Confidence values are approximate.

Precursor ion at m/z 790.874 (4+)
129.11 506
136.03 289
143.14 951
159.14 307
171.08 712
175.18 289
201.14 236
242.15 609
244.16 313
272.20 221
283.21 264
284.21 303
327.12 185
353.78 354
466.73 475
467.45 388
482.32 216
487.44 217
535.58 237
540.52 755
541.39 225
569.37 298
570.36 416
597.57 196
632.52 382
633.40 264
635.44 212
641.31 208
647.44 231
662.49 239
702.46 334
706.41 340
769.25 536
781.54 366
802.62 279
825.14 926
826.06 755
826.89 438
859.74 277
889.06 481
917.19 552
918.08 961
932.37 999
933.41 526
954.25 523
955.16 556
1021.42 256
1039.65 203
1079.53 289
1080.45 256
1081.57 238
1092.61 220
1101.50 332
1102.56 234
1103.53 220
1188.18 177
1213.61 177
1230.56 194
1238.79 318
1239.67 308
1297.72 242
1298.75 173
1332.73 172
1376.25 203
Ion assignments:
m/z 136.03: Y immonium
m/z 143.14: a2
m/z 159.14: W immonium
m/z 171.08: b2
m/z 175.18: y1
m/z 284.21: b3
m/z 353.78: y6²⁺
m/z 466.73: y8²⁺
m/z 482.32: y4 or b5-NH3
m/z 540.52: y9²⁺
m/z 569.37: y5
m/z 706.41: y6
m/z 825.14: y15²⁺
m/z 917.19: y24³⁺
m/z 932.37: y8
m/z 933.41: y8 iso1
m/z 1079.53: y9
m/z 1188.18: y21²⁺
m/z 1238.79: y22²⁺
Suggested sequence: AVLQSWTDNERLVPNDGADFPEHSSYGR (secure)
Elemental formula: C137H202N40O47; Calculated mass: 3159.4646 Da; Matched intensity: 39%; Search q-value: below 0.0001; Source protein: 5-azacytidine-induced protein 2 (Azi2, Q9QYP6); Protein's organism: Mus musculus

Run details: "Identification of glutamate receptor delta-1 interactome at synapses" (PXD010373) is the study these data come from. The specimen is from Mus musculus. Sample details: strain: Swiss; material: brain synaptic membrane fraction; time: postnatal day 15; extract: immunoprecipitation, on-bead tryptic digest. Digestion: trypsin. MS/MS on Orbitrap Fusion Lumos, fragmentation by HCD. Fragment masses are of low resolution, good to about 0.5 m/z.